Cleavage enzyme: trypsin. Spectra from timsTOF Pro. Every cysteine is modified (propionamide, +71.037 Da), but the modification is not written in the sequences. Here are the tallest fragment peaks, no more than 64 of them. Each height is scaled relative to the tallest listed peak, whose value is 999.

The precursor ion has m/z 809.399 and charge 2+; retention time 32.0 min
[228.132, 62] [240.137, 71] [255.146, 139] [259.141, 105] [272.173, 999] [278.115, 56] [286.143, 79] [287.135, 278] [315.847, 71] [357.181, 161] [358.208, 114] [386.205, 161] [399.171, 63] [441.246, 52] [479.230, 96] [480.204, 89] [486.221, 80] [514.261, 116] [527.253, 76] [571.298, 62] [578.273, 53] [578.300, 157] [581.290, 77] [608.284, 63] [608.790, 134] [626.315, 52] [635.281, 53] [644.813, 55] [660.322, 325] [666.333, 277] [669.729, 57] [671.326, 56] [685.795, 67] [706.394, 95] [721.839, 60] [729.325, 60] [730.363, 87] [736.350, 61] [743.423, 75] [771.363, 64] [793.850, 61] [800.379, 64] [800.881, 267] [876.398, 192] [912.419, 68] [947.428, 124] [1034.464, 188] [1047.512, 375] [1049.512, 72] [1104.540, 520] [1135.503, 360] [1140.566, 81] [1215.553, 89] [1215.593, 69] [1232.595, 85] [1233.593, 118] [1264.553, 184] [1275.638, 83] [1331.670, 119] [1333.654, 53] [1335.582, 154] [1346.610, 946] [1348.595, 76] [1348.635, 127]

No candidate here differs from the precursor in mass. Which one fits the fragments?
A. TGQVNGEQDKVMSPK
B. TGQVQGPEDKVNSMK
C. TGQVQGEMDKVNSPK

Candidate B. Matched b and y fragment ions: 7 for A, 14 for B and 10 for C.

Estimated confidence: 99%
Marked peaks: {"a3": 259.14, "b3": 287.14, "a4": 358.21, "b4": 386.21, "y4": 479.23, "b5": 514.26, "y5": 578.30, "y11-NH3(2+)": 608.28, "y12(2+)": 666.33, "y6": 706.39, "y13(2+)": 730.36, "b14(2+)": 736.35, "p-NH3(2+)": 800.88, "b9": 912.42, "y9": 1047.51, "y10": 1104.54, "y11-NH3": 1215.55, "y11": 1232.60, "y11 M+1": 1233.59, "y12": 1331.67}